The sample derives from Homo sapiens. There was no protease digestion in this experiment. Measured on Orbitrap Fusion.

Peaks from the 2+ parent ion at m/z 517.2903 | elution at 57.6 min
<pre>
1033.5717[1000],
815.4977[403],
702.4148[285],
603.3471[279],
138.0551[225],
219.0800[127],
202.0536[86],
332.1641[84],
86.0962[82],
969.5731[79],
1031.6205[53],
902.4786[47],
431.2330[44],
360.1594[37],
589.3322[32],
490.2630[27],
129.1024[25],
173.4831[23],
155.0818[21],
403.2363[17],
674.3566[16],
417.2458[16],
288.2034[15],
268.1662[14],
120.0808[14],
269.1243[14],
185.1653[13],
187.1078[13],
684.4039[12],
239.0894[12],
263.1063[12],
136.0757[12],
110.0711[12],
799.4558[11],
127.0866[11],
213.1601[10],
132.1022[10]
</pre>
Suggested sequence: AM[Oxidation]LVSVERL
Confidence: 99%
Close rivals: none in contention
Mods: oxidation on M2
Explained intensity: 78%
Backbone bonds with an ion: 6 of 8
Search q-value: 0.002
Protein: ATP-binding cassette sub-family C member 10 (ABCC10, Q5T3U5)
Position in protein: 1210-1218
Organism: Homo sapiens
Precursor neutral mass: 1032.566 Da
Assigned peaks: 86.0962 -> imm. L/I; 132.1022 -> y1; 155.0818 -> b2-CH4SO; 185.1653 -> int. LV-CO; 187.1078 -> int. VS; 213.1601 -> int. LV; 219.0800 -> b2; 268.1662 -> b3-CH4SO; 288.2034 -> y2; 332.1641 -> b3; 403.2363 -> a4; 417.2458 -> y3; 431.2330 -> b4; 603.3471 -> y5; 684.4039 -> y6-H2O; 702.4148 -> y6; 815.4977 -> y7; 902.4786 -> b8; 1033.5717 -> prec